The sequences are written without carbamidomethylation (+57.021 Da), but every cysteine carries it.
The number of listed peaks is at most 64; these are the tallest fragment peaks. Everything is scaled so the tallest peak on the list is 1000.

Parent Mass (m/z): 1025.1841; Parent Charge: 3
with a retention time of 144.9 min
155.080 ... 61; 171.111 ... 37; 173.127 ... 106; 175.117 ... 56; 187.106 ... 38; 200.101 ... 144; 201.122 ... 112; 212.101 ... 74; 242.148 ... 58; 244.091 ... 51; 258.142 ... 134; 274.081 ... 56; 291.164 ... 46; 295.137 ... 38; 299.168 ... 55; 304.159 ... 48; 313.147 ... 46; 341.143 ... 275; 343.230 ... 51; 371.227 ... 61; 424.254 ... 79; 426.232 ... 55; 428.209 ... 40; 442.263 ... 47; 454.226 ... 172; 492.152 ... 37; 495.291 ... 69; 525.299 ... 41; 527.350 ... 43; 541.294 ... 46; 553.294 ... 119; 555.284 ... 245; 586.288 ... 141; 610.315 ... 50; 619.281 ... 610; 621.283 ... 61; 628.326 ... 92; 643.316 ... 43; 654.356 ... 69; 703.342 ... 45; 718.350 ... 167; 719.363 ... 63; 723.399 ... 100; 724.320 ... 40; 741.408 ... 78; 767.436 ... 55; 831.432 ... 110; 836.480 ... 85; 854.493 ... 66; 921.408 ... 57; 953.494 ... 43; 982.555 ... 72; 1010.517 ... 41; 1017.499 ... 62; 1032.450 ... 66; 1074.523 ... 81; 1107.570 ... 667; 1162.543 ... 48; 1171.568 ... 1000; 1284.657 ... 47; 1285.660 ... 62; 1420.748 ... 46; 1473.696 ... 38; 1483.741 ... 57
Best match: TVGLAADLLQSM[Oxidation]GMSVAQLPGGEIVPAM[Oxidation]ER - 55%; TVGLAADLLQSMGM[Oxidation]SVAQLPGGEIVPAM[Oxidation]ER - 40%
The doubt is over which residue is modified.
Neutral mass: 3072.530 Da
Assignments for the leading candidate: 175.117 y1; 304.159 y2; 619.281 y5; 718.350 y6; 831.432 y7; 1017.499 y9; 1074.523 y10; 1171.568 y11; 586.288 y11²⁺; 1284.657 y12; 1483.741 y14; 201.122 b2; 258.142 b3; 371.227 b4; 442.263 b5; 628.326 b7; 741.408 b8; 854.493 b9; 982.555 b10; 555.284 y5-CH4SO; 654.356 y6-CH4SO; 767.436 y7-CH4SO; 953.494 y9-CH4SO; 1010.517 y10-CH4SO; 1107.570 y11-CH4SO; 424.254 b5-H2O; 495.291 b6-H2O; 610.315 b7-H2O; 723.399 b8-H2O; 836.480 b9-H2O; 1473.696 b15-H2O; 173.127 a2; 343.230 a4; 155.080 int. PG; 171.111 int. GL; 187.106 int. SV; 200.101 int. AQ; 212.101 int. PGG; 242.148 int. LQ; 244.091 int. GGE; 299.168 int. VAQ; 341.143 int. PGGE; 454.226 int. PGGEI; 553.294 int. PGGEIV; 1285.660 y12 M+1

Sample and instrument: Proteins were cut into peptides with trypsin. Instrument used: Q Exactive.